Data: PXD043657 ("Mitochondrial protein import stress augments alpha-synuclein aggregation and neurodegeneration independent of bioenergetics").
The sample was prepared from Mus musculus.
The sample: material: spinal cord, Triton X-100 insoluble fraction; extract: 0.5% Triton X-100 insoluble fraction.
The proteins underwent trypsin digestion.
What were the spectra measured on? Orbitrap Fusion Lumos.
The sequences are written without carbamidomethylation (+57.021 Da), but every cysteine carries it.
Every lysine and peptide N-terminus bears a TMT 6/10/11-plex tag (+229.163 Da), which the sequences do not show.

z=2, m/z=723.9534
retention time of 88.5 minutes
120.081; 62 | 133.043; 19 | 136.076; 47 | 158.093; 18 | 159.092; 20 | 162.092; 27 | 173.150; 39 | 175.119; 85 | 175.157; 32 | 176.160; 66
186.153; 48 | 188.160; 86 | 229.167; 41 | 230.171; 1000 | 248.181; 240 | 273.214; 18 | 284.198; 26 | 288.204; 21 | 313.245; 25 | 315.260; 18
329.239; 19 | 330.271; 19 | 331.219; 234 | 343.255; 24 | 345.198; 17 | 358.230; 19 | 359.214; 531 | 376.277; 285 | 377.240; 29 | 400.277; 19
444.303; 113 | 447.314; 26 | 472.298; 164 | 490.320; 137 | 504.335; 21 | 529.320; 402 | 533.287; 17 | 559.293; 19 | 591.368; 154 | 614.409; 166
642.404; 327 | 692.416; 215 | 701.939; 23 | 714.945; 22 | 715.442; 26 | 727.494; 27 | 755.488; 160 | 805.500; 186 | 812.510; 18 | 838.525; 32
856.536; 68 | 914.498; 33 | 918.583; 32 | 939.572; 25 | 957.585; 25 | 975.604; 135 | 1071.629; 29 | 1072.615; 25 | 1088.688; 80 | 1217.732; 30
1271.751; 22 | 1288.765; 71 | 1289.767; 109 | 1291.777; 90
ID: EIGILTTNK, probability 0.99
Modified residues: only the fixed ones
Elemental formula: C59[13C]8H117N13[15N]2O19
Precursor mass error: +4.4 ppm
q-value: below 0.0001
Precursor neutral mass: 1445.892 Da
Order not shown by the fragments: none
Assignments:
376.277 → y(1)
490.320 → y(2)
591.368 → y(3)
692.416 → y(4)
805.500 → y(5)
918.583 → y(6)
975.604 → y(7)
1088.688 → y(8)
359.214 → b(1)
472.298 → b(2)
529.320 → b(3)
642.404 → b(4)
755.488 → b(5)
856.536 → b(6)
957.585 → b(7)
1071.629 → b(8)
838.525 → b(6)-H2O
939.572 → b(7)-H2O
331.219 → a(1)
444.303 → a(2)
614.409 → a(4)
727.494 → a(5)
714.945 → parent-H2O++
715.442 → parent-NH3++
284.198 → internal IGI
230.171 → tag ion